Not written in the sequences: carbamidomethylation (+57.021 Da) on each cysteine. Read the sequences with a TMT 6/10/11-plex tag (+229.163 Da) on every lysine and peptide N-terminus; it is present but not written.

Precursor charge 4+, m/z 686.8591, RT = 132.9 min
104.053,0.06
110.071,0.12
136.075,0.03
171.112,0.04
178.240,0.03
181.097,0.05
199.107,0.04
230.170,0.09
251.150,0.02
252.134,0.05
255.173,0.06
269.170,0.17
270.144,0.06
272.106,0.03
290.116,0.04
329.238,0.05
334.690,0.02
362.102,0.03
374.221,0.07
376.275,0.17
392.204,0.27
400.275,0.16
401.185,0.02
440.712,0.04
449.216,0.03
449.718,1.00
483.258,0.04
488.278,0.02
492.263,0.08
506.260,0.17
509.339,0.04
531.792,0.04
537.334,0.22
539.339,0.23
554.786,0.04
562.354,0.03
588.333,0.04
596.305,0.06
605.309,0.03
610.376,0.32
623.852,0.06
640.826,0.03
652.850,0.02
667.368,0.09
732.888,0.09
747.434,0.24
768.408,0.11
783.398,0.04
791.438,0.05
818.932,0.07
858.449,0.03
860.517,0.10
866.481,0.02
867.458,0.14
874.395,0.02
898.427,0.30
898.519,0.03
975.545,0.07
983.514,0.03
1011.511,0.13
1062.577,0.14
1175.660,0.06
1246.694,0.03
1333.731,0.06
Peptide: VAHMDDLPTAMSALSDLHAYK
Match probability: 99%
Modifications: only the fixed ones
Elemental formula: C115[13C]8H196N28[15N]2O36S2
Precursor mass error: -0.2 ppm
Matched intensity: 93%
Identified fragments: b6²⁺ 449.718, y3 610.376, b6 898.427, b5²⁺ 392.204, y4 747.434, y2 539.339, b3 537.334, y1 376.275, b3²⁺ 269.170, b7²⁺ 506.260, b2 400.275, y7 1062.577, y14²⁺ 867.458, b7 1011.511, imm. H 110.071, y12²⁺ 768.408, y5 860.517, y10²⁺ 667.368, y11²⁺ 732.888, whole tag 230.170, y4²⁺ 374.221, y13²⁺ 818.932, y6 975.545, y10 1333.731, internal-PTA 270.144, y8 1175.660, b9-H2O²⁺ 596.305, imm. M 104.053, y9²⁺ 623.852, internal-PT-H2O 181.097, internal-PTA-H2O 252.134, b1 329.238, b6-H2O²⁺ 440.712, y8²⁺ 588.333, b5 783.398, b8²⁺ 554.786, a3 509.339, internal-AMS 290.116, internal-PT-CO 171.112, y7²⁺ 531.792, internal-PT 199.107, a7 983.514, y9 1246.694, b9²⁺ 605.309, y14-H2O²⁺ 858.449, internal-MDD 362.102, internal-AMS-H2O 272.106, imm. Y 136.075, b10²⁺ 640.826, internal-LH 251.150, y6²⁺ 488.278, internal-PTAM 401.185, b4²⁺ 334.690

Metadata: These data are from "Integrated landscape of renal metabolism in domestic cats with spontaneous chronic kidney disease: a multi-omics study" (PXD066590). Derived from Felis catus. Experimental condition: material: kidney medulla. Protease for the digest: trypsin. Run on Orbitrap Fusion Lumos.